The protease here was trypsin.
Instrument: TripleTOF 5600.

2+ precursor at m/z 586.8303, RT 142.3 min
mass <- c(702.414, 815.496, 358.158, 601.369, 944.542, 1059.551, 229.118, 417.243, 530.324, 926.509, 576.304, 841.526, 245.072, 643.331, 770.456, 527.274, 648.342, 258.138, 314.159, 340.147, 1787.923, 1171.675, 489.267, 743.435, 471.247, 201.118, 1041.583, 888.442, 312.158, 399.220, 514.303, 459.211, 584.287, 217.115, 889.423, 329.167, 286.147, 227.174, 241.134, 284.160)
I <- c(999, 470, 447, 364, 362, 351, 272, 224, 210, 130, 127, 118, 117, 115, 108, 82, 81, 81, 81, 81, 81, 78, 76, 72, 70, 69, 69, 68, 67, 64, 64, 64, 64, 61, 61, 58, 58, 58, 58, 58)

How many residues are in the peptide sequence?
10 residues long.

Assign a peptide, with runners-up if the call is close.
* LDELTALLER [99%]

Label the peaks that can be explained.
[(227.174, "int LL"), (229.118, "b2"), (286.147, "y2-H2O"), (340.147, "b3-H2O"), (358.158, "b3"), (417.243, "y3"), (471.247, "b4"), (530.324, "y4"), (601.369, "y5"), (643.331, "b6"), (702.414, "y6"), (815.496, "y7"), (944.542, "y8"), (1059.551, "y9")]

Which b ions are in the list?
b2, b3, b4 and b6.

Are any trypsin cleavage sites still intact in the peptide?
The peptide contains none.